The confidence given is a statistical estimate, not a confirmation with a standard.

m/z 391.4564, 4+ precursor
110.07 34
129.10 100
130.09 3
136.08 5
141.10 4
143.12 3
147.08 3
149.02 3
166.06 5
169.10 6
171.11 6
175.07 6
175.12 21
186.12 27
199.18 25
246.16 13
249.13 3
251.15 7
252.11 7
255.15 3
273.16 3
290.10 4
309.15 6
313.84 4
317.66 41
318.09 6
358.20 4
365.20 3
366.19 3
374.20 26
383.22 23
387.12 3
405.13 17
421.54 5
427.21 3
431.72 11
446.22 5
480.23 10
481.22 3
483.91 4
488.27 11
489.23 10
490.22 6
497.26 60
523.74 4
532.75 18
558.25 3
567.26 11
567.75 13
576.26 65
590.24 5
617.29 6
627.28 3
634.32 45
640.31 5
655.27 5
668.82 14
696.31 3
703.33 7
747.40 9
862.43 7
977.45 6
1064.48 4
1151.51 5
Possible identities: {"LLGKSSDDIHNHAR": 0.99}
PTMs: none | Mass error: +0.3 ppm | Share of listed intensity explained: 76% | Observed mass: 1561.796 Da
Marked peaks: 110.07 is imm H | 143.12 is internal LG-CO | 147.08 is internal SS-CO | 171.11 is internal LG | 175.07 is internal SS | 175.12 is y1+ | 186.12 is internal GK | 199.18 is a2+ | 246.16 is y2+ | 249.13 is y4++ | 251.15 is internal IH | 252.11 is internal HN | 255.15 is internal GKS-H2O | 273.16 is internal GKS | 290.10 is internal SSD | 309.15 is y5-NH3++ | 317.66 is y5++ | 318.09 is internal SDD | 366.19 is y3-NH3+ | 374.20 is y6++ | 383.22 is y3+ | 405.13 is internal SSDD | 427.21 is y11+++ | 431.72 is y7++ | 446.22 is y12+++ | 480.23 is y4-NH3+ | 483.91 is y13+++ | 489.23 is y8++ | 497.26 is y4+ | 523.74 is y9-H2O++ | 532.75 is y9++ | 567.26 is y10-H2O++ | 567.75 is y10-NH3++ | 576.26 is y10++ | 617.29 is y5-NH3+ | 634.32 is y5+ | 640.31 is y11++ | 668.82 is y12++ | 747.40 is y6+ | 862.43 is y7+ | 977.45 is y8+ | 1064.48 is y9+ | 1151.51 is y10+

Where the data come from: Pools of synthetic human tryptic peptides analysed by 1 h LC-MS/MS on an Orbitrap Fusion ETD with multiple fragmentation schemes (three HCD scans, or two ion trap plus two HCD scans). Sample details: run type: standard. How were the ions fragmented? By HCD. Origin: chemical peptide synthesis.